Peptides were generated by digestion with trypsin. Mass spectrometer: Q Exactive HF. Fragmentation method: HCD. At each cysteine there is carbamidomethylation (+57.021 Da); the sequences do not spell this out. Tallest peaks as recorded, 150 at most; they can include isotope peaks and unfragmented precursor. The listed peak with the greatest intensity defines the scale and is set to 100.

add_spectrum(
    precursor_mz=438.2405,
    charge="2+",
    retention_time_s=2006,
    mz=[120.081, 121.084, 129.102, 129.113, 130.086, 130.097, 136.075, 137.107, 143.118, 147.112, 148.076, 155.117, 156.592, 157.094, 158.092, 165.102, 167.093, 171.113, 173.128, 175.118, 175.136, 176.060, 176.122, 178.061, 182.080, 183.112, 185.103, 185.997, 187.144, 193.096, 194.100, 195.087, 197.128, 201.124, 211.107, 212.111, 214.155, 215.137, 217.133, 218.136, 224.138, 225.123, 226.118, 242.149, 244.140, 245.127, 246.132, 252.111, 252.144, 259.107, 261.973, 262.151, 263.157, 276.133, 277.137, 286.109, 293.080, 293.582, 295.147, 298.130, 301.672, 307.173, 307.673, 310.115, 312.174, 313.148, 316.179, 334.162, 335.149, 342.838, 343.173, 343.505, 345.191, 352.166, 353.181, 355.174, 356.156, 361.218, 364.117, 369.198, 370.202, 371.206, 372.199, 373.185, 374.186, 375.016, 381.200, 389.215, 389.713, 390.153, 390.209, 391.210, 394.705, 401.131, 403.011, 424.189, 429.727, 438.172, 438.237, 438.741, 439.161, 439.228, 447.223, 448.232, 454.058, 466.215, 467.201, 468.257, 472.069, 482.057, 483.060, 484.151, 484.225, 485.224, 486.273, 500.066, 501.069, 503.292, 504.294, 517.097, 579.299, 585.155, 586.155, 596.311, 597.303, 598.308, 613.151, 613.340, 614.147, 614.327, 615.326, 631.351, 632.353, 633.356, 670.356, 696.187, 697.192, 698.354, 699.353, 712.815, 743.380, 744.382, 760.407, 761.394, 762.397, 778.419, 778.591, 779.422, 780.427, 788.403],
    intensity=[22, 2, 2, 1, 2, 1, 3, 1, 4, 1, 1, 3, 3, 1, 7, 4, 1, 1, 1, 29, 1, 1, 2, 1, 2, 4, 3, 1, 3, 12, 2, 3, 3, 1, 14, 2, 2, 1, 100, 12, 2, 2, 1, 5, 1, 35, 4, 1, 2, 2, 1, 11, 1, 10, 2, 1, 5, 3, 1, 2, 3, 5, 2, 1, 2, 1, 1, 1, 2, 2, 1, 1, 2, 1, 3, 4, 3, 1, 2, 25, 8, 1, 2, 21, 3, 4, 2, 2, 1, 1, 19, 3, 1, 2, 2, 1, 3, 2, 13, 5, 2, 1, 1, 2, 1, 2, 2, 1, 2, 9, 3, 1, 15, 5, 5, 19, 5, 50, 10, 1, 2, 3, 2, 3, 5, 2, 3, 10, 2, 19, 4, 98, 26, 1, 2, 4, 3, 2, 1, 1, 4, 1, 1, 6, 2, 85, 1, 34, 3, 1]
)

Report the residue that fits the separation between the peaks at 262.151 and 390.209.
The residue matching the gap of 128.058 is glutamine (Q), residue mass 128.059.

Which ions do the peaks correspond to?
- y_1, 175.118
- y_2, 262.151
- y_3, 390.209
- y_4, 503.292
- y_5, 631.351
- y_5²⁺, 316.179
- y_6, 778.419
- b_2, 245.127
- b_3, 373.185
- b_4, 486.273
- b_5, 614.327
- y_1-NH3, 158.092
- y_2-H2O, 244.140
- y_3-H2O, 372.199
- y_5-H2O, 613.340
- y_5-H2O²⁺, 307.173
- y_6-H2O, 760.407
- y_6-NH3, 761.394
- y_6-NH3²⁺, 381.200
- b_3-H2O, 355.174
- b_3-NH3, 356.156
- b_4-H2O, 468.257
- b_5-H2O, 596.311
- b_5-NH3, 597.303
- a_2, 217.133
- a_3, 345.191
- prec-NH3²⁺, 429.727
- prec²⁺, 438.237
- internal-QL-CO, 214.155
- internal-QL, 242.149
- internal-FQ, 276.133
- internal-FQL, 389.215
- imm F, 120.081
- imm R, 129.113
- imm F iso1, 121.084
- y_1 iso1, 176.122
- a_2 iso1, 218.136
- b_2 iso1, 246.132
- y_2 iso1, 263.157
- internal-FQ iso1, 277.137
- y_5-H2O²⁺ iso1, 307.673
- b_3 iso1, 374.186
- y_3 iso1, 391.210
- prec²⁺ iso1, 438.741
- y_4 iso1, 504.294
- b_5-NH3 iso1, 598.308
- b_5 iso1, 615.326
- y_5 iso1, 632.353
- y_5 iso2, 633.356
- y_6-NH3 iso1, 762.397
- y_6 iso1, 779.422
- y_6 iso2, 780.427

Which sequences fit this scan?
PFQLQSR
Probability: 0.99
Not ruled out: none close

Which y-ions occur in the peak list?
y1, y2, y3, y4, y5 and y6.

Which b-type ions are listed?
b2, b3, b4 and b5.

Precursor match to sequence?
Theoretical m/z 438.2403; mass error +0.4 ppm.

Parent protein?
Mucin-2 (Fcgbpl1, E9PVG8), residues 1740 to 1746.